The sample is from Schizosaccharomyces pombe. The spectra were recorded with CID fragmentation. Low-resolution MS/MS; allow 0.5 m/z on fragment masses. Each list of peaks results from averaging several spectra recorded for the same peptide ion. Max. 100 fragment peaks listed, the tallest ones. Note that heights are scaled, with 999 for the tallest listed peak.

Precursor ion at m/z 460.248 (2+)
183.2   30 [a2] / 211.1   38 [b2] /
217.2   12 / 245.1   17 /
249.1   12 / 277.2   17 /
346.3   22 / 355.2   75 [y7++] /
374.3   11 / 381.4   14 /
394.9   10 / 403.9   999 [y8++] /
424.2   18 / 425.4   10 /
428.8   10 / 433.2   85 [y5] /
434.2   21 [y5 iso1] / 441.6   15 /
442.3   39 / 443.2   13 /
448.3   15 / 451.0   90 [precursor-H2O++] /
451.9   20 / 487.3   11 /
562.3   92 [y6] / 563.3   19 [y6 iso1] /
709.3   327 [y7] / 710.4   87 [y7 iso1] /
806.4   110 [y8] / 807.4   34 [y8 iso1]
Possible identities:
  LPFESAGAK, probability 99%
PTMs: none
Elemental formula: C42H66N10O13
Calculated mass: 918.4811 Da
Share of listed intensity explained: 88%
Order taken from the database: S5-K9